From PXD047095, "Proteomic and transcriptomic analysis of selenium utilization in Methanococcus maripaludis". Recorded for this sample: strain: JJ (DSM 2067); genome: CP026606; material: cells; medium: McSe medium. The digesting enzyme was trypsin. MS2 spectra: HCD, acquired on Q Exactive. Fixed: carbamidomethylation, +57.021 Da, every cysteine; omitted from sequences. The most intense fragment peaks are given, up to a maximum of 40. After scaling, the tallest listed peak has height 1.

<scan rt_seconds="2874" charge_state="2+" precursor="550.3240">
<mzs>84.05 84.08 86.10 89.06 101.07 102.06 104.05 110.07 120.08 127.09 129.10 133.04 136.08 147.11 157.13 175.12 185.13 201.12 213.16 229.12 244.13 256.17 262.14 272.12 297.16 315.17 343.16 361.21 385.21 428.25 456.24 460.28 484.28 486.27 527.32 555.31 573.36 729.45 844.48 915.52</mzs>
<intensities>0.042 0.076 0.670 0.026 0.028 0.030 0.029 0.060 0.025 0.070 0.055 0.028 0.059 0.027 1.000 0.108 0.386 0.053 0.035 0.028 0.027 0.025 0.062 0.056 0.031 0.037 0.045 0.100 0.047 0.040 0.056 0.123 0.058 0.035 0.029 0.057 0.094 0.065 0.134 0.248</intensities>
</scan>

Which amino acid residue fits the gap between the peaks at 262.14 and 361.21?
Subtraction gives 99.07, which matches the residue mass of valine (V) (99.07).

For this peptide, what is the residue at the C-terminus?
Lysine (K)

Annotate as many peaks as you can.
147.11 y1 +K; 262.14 y2 +D; 361.21 y3 +V; 460.28 y4 +V; 573.36 y5 +I; 729.45 y7 +GV; 844.48 y8 +D; 915.52 y9 +A; 185.13 b2 +AI; 256.17 b3 +A; 129.10 y1-H2O; 244.13 y2-H2O; 157.13 a2; 213.16 int VI; 272.12 int DGV; 343.16 int ADGV; 385.21 int DGVI; 84.08 imm(K-NH3); 86.10 imm(L/I)

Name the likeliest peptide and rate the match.
AIADGVIVVDK
Posterior probability: 99%

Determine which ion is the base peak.
m/z 157.13 is assigned as a2, that is, the first 2 residues (AI), charge 1+, minus CO.